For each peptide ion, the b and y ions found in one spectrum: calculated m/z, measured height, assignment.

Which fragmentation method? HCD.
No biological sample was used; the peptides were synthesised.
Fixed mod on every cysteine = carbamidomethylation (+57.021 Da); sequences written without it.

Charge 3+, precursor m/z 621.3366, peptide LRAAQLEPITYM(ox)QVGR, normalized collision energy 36
175.119|6 y1
232.140|11 y2
270.192|4 b2
270.666|7 b5^2
327.208|3 b6^2
331.209|6 y3
391.730|1 b7^2
412.267|9 b4
459.267|13 y4
540.325|58 b5
540.779|5 y9^2
606.303|17 y5
653.409|39 b6
769.366|17 y6
782.452|100 b7
870.414|42 y7
879.505|1 b8
983.498|6 y8
992.589|6 b9
1080.551|18 y9
1093.636|2 b10

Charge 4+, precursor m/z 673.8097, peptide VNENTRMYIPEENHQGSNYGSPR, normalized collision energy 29
214.119|8 b2
272.172|3 y2
343.161|1 b3
357.680|2 b6^2
359.204|2 y3
416.225|6 y4
423.200|3 b7^2
483.225|2 y9^2
504.732|5 b8^2
524.566|21 y14^3
551.755|5 y10^2
561.274|1 b9^2
608.776|3 y11^2
673.298|6 y12^2
693.331|3 y6
714.353|2 b6
737.819|5 y13^2
746.012|2 y19^3
778.678|2 b20^3
780.363|3 y7
784.026|5 y20^3
786.345|100 y14^2
827.040|23 y21^3
837.385|16 y8
842.887|5 y15^2
845.393|5 b7
864.394|1 b14^2
865.054|30 y22^3
965.444|9 y9
1008.457|20 b8
1102.502|2 y10
1121.541|10 b9

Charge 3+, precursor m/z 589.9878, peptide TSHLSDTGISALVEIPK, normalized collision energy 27
147.113|5 y1
189.087|1 b2
244.166|47 y2
293.184|1 y5^2
326.146|5 b3
349.726|14 y6^2
357.250|13 y3
385.245|3 y7^2
400.183|6 b8^2
428.761|8 y8^2
439.230|6 b4
456.725|8 b9^2
486.292|22 y4
500.241|16 b10^2
526.262|2 b5
535.759|7 b11^2
585.361|68 y5
592.301|7 b12^2
641.289|8 b6
641.836|3 b13^2
698.445|67 y6
706.357|4 b14^2
742.337|8 b7
769.482|35 y7
799.358|100 b8
856.514|84 y8
912.442|34 b9
969.598|2 y9
999.474|7 b10
1026.619|1 y10
1070.511|13 b11
1183.595|3 b12

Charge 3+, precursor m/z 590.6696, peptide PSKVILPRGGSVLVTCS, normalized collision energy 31
106.050|18 y1
157.097|3 b3^2
185.092|5 b2
266.081|71 y2
313.187|20 b3
367.128|31 y3
412.255|23 b4
466.197|1 y4
525.340|10 b5
546.830|6 b11^2
596.364|54 b12^2
638.424|11 b6
652.906|100 b13^2
702.440|52 b14^2
752.964|16 b15^2
832.979|3 b16^2
1191.721|4 b12
1304.805|7 b13

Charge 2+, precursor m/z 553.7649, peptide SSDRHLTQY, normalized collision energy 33
175.071|6 b2
182.081|27 y1
290.098|3 b3
292.133|76 b5^2
310.140|20 y2
348.675|42 b6^2
399.199|56 b7^2
409.219|2 y6^2
411.187|12 y3
446.199|37 b4
463.228|62 b8^2
510.249|3 y8^2
583.258|100 b5
661.330|2 y5
696.342|84 b6
797.390|64 b7
817.432|4 y6
925.449|14 b8
932.458|10 y7
1019.490|3 y8

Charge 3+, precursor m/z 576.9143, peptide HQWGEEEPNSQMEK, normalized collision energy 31
147.113|50 y1
266.125|54 b2
276.155|23 y2
407.196|17 y3
417.195|96 y7^2
452.204|29 b3
509.226|30 b4
535.254|12 y4
622.286|21 y5
638.268|72 b5
639.269|18 y11^2
736.329|40 y6
767.311|94 b6
796.338|7 y13^2
833.382|100 y7
896.353|47 b7

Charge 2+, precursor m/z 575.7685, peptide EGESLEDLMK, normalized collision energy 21
147.113|25 y1
187.071|4 b2
278.153|15 y2
316.114|8 b3
391.237|7 y3
403.146|2 b4
418.215|7 y7^2
482.736|6 y8^2
506.264|30 y4
516.230|2 b5
635.307|100 y5
748.391|33 y6
835.423|44 y7
873.384|2 b8
964.466|6 y8
1021.487|4 y9